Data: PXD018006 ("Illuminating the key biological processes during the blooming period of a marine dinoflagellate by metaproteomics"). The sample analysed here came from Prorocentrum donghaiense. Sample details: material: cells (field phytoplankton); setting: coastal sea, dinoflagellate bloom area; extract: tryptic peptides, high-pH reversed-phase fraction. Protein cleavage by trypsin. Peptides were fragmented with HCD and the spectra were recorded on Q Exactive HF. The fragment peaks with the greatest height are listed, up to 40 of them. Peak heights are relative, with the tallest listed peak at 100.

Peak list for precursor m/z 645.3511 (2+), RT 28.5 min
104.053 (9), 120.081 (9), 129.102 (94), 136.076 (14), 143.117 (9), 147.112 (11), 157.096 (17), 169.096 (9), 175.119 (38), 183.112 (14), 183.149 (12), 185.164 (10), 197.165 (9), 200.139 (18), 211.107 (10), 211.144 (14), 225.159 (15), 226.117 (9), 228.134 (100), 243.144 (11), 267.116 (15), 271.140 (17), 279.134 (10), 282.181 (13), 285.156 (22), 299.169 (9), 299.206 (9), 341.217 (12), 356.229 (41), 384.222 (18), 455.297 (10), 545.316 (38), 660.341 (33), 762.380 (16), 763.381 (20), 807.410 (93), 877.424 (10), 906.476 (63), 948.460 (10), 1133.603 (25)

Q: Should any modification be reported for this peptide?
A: Modifications to report: none.

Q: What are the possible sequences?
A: GVGGLVFDANGKR, secure

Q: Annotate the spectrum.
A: internal GGL 228.134 | a_2 129.102 | y_7 807.410 | y_8 906.476 | a_5 356.229 | y_5 545.316 | y_1 175.119 | y_6 660.341 | y_11 1133.603 | b_5 384.222 | b_2 157.096 | b_4 271.140 | a_4 243.144 | imm(F) 120.081

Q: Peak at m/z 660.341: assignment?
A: m/z 660.341 is assigned as y_6, that is, the last 6 residues (DANGKR), charge 1+.

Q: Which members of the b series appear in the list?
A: b2, b4 and b5.